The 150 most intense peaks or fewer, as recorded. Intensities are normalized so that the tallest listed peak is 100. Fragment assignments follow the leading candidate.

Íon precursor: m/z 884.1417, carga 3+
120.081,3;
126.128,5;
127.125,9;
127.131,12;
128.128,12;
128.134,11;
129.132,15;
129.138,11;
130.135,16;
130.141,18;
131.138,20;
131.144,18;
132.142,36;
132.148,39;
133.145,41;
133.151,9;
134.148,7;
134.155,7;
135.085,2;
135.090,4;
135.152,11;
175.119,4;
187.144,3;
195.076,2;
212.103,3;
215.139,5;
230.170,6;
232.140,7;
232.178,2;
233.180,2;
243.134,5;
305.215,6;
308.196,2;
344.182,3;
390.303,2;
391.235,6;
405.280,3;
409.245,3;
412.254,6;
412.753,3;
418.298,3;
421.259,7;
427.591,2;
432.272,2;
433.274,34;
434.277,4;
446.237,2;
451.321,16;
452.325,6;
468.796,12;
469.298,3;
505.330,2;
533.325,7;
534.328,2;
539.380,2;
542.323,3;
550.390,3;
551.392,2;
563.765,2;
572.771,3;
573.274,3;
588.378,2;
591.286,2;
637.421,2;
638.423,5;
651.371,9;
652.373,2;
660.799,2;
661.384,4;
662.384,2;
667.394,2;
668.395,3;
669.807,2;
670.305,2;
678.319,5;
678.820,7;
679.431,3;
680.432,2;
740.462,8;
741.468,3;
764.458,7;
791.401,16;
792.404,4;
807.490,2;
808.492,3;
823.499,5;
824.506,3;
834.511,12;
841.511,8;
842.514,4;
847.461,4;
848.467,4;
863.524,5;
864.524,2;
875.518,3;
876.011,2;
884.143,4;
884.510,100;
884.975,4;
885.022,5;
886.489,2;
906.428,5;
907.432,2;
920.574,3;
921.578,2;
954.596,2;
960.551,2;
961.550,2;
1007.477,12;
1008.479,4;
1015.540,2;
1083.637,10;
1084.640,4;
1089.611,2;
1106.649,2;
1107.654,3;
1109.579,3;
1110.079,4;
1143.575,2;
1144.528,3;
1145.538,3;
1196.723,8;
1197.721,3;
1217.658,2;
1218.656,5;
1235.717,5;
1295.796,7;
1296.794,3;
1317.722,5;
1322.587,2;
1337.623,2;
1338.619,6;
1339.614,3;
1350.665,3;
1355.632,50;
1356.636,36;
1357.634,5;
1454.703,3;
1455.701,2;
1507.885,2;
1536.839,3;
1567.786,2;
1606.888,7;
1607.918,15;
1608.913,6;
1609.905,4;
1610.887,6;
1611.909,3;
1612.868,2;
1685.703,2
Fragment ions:
126.128 tag reporter
127.125 tag reporter
127.131 tag reporter
128.128 tag reporter
128.134 tag reporter
129.132 tag reporter
129.138 tag reporter
130.135 tag reporter
130.141 tag reporter
131.138 tag reporter
131.144 tag reporter
132.142 tag reporter
132.148 tag reporter
133.145 tag reporter
133.151 tag reporter
134.148 tag reporter
134.155 tag reporter
135.152 tag reporter
175.119 y1
187.144 int. LT-CO
212.103 int. PN
215.139 int. LT
243.134 int. LE
305.215 whole tag
308.196 int. PPL
344.182 int. TLE
405.280 a1
409.245 int. PPLT
433.274 b1
434.277 b1 13C
563.765 y10-H2O(2+)
572.771 y10(2+)
573.274 y10(2+) 13C
591.286 y5
651.371 int. PPLTLE
652.373 int. PPLTLE 13C
669.807 y12-NH3(2+)
670.305 y12-NH3(2+) 13C
678.319 y12(2+)
678.820 y12(2+) 13C
740.462 b4
741.468 b4 13C
791.401 y7
792.404 y7 13C
823.499 b5-H2O
824.506 b5-H2O 13C
841.511 b5
842.514 b5 13C
884.143 parent(3+)
906.428 y8
907.432 y8 13C
954.596 b6
1007.477 y9
1008.479 y9 13C
1083.637 b7
1084.640 b7 13C
1109.579 y20(2+)
1110.079 y20(2+) 13C
1144.528 y10
1145.538 y10 13C
1196.723 b8
1197.721 b8 13C
1295.796 b9
1296.794 b9 13C
1337.623 y12-H2O
1355.632 y12
1356.636 y12 13C
1357.634 y12 13C2
1454.703 y13
1455.701 y13 13C
1567.786 y14
Proposed peptide: (tmtpro)-QPPLTLELVPNHTDSLNSSQR, near certain, 99%
Theoretical neutral mass: 2649.4047 Da
Matched intensity: 61%
Cleavages seen: 13 of 20
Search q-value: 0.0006

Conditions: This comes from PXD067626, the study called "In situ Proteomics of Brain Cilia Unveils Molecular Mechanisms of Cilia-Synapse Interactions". Sample origin: Mus musculus. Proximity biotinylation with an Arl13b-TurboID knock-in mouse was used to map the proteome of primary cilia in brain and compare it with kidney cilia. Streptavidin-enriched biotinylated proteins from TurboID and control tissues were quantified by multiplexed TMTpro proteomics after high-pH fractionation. Conditions of this sample: extract: streptavidin-enriched biotinylated proteins; fraction: fraction 6. The protease used was trypsin. The technique used to fragment the peptides was HCD.